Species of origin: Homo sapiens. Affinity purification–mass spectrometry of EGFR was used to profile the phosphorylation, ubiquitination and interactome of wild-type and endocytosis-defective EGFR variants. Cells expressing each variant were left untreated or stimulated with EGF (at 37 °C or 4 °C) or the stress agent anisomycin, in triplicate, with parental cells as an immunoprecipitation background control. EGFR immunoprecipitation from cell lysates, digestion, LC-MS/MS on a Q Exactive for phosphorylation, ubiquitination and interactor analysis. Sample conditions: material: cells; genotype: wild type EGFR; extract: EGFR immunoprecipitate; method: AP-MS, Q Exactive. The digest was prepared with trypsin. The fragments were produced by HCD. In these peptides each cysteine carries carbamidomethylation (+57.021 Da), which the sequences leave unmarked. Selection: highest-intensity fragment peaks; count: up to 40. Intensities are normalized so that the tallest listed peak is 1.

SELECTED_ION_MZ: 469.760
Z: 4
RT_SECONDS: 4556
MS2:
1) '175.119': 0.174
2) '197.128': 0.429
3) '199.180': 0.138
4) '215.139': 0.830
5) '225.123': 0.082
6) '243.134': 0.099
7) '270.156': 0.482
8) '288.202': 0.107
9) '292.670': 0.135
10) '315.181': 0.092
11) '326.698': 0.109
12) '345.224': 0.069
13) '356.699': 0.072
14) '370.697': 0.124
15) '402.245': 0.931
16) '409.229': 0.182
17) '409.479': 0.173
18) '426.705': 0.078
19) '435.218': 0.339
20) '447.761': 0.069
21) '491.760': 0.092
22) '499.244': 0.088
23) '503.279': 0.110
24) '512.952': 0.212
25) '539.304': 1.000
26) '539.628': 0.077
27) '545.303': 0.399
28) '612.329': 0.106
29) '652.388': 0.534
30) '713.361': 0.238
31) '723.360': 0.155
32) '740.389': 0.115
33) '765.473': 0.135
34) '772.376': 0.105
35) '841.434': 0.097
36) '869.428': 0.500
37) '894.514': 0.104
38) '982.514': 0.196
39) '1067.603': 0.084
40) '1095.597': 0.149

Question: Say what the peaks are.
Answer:
175.119,y1 +R
345.224,y3 +AV
402.245,y4 +G
539.304,y5 +H
270.156,y5^2+
652.388,y6 +L
326.698,y6^2+
765.473,y7 +I
894.514,y8 +E
447.761,y8^2+
512.952,y13^3+
545.303,y14^3+ +P
409.229,y14^4+
243.134,b2 +EL
982.514,b8
491.760,b8^2+
503.279,y9-NH3^2+
225.123,b2-H2O
723.360,b6-H2O
215.139,a2
499.244,PMRN internal
612.329,PMRNL internal
740.389,PMRNLQ internal
409.479,y14^4+ isotope

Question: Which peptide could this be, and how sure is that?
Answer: ELPMRNLQEILHGAVR
Confidence in the match: 0.95